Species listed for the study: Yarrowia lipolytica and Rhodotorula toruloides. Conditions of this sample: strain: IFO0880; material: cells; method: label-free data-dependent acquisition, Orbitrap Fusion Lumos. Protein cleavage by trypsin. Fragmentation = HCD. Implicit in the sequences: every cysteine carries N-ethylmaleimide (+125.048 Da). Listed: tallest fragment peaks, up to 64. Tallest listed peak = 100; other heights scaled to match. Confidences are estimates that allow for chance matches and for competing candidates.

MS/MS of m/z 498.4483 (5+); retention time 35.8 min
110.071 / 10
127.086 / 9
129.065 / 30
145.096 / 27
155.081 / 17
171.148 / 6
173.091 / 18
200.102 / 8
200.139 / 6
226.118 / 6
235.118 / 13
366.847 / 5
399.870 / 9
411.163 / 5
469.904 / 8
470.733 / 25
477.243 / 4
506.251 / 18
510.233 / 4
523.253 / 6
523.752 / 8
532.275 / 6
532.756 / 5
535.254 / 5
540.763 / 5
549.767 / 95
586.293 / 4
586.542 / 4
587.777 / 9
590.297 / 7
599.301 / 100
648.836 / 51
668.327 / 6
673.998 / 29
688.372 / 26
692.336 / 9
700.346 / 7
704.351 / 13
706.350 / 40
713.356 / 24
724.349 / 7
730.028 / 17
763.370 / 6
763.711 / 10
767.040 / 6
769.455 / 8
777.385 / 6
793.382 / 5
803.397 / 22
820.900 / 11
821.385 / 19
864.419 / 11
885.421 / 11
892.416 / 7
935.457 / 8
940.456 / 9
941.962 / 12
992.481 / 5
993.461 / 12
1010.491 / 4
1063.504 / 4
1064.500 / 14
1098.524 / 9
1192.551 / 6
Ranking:
1. GAATAPHLESGAEVVSAHDGVNRDK, 99%
Modified residues: none | Formula: C103H166N34O38 | Monoisotopic mass: 2487.2102 Da | Share of listed intensity explained: 79% | Backbone bonds with an ion: 18 of 24 | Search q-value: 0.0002 | Measured neutral mass: 2487.205 Da | Order not shown by the fragments: G1-A2, G20-K25
Explained peaks:
599.301,y11++
549.767,y10++
648.836,y12++
706.350,y20+++
129.065,b2
673.998,y19+++
145.096,int. AT-CO
688.372,y6
470.733,y8++
713.356,y13++
803.397,y7
506.251,y9++
173.091,int. AT
730.028,y21+++
155.081,int. AT-H2O
704.351,y13-H2O++
235.118,int. PH
941.962,y18++
820.900,y16++
885.421,y17++
763.711,y22+++
110.071,Imm-H
940.456,y8
399.870,y11+++
1098.524,y10
587.777,b13-H2O++
935.457,b10
200.102,b3
590.297,y11-H2O++
523.253,b12-H2O++
1192.551,b13
777.385,y15++
366.847,y10+++
411.163,int. SAHD
540.763,y10-H2O++
992.481,b11
477.243,int. PHLE
1010.491,y19++